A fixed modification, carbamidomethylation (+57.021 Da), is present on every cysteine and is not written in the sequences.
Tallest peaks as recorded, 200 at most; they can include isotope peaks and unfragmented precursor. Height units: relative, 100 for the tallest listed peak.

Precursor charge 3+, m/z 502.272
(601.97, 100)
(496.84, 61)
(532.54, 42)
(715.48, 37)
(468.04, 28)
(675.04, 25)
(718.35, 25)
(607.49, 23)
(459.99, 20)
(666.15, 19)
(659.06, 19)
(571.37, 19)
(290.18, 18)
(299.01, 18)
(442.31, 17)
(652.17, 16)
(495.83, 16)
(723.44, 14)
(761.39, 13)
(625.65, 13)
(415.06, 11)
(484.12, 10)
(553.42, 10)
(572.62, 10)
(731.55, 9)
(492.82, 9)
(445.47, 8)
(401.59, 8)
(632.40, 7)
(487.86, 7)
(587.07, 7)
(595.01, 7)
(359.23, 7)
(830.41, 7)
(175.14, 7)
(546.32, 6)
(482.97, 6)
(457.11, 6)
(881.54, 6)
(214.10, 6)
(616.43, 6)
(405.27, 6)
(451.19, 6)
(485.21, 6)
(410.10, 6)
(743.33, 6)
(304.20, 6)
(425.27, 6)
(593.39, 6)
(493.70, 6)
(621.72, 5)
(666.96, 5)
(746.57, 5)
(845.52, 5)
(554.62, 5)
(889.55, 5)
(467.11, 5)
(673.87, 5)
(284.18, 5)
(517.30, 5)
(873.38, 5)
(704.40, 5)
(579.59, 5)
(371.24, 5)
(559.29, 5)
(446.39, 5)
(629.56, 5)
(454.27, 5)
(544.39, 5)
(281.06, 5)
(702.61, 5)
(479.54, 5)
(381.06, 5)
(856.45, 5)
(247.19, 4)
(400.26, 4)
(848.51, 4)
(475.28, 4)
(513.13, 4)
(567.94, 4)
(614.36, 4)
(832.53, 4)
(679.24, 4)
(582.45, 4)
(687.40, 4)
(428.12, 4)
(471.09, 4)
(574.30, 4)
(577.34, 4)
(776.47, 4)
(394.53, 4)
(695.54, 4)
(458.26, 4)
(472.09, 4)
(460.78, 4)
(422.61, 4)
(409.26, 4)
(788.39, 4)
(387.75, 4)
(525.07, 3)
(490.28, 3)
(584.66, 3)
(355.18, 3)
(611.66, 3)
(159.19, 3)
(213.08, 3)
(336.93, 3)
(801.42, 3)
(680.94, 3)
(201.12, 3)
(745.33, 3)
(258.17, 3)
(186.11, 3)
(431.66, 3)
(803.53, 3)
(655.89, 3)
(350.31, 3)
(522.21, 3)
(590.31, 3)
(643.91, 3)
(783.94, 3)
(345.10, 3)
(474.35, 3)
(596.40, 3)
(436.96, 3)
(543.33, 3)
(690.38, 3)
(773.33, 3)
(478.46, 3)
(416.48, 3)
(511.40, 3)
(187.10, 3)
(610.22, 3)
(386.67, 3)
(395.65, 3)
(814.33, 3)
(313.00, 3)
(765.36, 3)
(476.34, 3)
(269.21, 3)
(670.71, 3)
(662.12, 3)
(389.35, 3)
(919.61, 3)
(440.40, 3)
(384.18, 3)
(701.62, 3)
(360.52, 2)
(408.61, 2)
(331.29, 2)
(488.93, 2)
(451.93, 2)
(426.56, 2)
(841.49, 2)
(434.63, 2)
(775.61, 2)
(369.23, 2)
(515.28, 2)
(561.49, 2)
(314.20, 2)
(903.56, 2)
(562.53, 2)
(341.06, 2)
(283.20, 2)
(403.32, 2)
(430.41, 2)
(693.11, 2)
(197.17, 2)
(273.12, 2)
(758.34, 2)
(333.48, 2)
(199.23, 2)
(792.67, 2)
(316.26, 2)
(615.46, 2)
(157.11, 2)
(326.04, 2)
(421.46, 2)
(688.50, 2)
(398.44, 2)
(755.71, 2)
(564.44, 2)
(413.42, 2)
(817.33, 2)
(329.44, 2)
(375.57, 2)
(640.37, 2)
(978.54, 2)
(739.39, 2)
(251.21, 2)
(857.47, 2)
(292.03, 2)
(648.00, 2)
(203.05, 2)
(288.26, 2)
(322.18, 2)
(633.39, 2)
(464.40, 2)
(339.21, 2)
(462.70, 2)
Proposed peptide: RVADEFYPRPVR [near certain]
Mods: none
Molecular formula: C68H105N21O18
Calculated monoisotopic mass: 1503.7946 Da
Cleavages seen: 7 of 11
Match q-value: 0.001
Neutral mass: 1503.794 Da
Order not fixed by the main ion series: A3-D4, Y7-P8, R9-V11
Interpreted peaks: 532.54 y_8++ | 468.04 y_7++ | 675.04 y_11++ | 718.35 b_6 | 607.49 b_10-H2O++ or y_5-NH3 | 666.15 b_11++ or y_11-H2O++ | 571.37 b_5 | 442.31 b_4 | 625.65 y_10++ | 553.42 b_5-H2O | 175.14 y_1 | 978.54 b_8

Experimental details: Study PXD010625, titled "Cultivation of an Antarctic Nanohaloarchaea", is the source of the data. The sample: run type: fraction series; organism: Candidatus Nanohaloarchaeum antarcticus with Halorubrum lacusprofundi (enrichment co-culture); material: cells (whole cell protein extract); extract: SDS-PAGE gel slice, in-gel trypsin digest; fraction: gel slice 175-315 kDa. The protease used was trypsin. The instrument used was Orbitrap Fusion Lumos. Low-resolution MS/MS; allow 0.5 m/z on fragment masses.